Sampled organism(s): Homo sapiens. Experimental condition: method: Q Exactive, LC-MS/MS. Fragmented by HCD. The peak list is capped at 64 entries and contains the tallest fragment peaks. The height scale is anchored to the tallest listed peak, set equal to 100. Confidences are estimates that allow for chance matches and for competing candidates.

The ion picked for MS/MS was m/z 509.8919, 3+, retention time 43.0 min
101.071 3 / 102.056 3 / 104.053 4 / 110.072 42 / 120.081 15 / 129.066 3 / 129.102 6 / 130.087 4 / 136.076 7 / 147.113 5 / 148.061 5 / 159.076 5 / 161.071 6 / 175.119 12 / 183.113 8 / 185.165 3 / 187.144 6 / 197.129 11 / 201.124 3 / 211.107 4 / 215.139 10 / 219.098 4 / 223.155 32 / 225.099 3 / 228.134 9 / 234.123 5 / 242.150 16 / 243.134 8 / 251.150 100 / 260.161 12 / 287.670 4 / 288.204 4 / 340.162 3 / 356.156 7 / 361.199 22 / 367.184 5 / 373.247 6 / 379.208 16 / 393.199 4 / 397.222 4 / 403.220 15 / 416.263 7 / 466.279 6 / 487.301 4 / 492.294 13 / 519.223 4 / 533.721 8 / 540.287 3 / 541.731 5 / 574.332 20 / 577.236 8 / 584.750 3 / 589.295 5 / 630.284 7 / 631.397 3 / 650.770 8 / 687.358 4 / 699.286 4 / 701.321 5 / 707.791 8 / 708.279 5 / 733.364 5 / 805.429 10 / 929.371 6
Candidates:
- LNFSHGSHEYHAE [99%]
PTMs: none; Calculated mass: 1526.6539 Da; Mass error: +0.0 ppm; Backbone bonds with an ion: 9 of 12; Protein: Pyruvate kinase PKLR (PKLR, P30613); Location: 117-129; Protein's organism: Homo sapiens
Peak identities:
  102.056 imm. E
  110.072 imm. H
  120.081 imm. F
  136.076 imm. Y
  148.061 y1
  211.107 b2-NH3
  219.098 y2
  228.134 b2
  356.156 y3
  519.223 y4
  533.721 y9²⁺
  577.236 y10²⁺
  650.770 y11²⁺
  707.791 y12²⁺
  929.371 y8